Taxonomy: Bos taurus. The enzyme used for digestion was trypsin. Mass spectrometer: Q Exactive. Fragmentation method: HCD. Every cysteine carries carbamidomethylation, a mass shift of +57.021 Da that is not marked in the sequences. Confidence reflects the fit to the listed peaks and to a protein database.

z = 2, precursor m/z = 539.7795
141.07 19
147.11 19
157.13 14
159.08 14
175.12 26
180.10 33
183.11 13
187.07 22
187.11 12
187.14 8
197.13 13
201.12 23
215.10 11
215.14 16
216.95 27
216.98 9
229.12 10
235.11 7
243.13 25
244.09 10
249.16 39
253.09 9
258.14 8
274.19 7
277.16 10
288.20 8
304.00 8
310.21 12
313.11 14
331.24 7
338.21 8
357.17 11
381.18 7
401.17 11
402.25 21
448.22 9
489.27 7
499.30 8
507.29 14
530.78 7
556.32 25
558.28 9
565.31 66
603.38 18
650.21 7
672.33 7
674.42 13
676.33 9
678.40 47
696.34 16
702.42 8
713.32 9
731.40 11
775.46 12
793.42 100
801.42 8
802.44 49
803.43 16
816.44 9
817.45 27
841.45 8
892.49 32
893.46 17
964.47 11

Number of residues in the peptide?
Peptide length = 9 residues.

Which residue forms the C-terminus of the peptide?
Arginine, R.

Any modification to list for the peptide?
Nope.

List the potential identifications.
ADVDLYQVR - 0.99

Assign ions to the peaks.
  159.08 a2
  175.12 y1
  187.07 b2
  258.14 a3
  274.19 y2
  401.17 b4
  402.25 y3
  530.78 precursor-H2O^2
  565.31 y4
  678.40 y5
  793.42 y6
  892.49 y7

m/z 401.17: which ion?
Peak at m/z 401.17, assigned b4: the first 4 residues (ADVD), charge 1+.

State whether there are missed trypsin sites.
None present.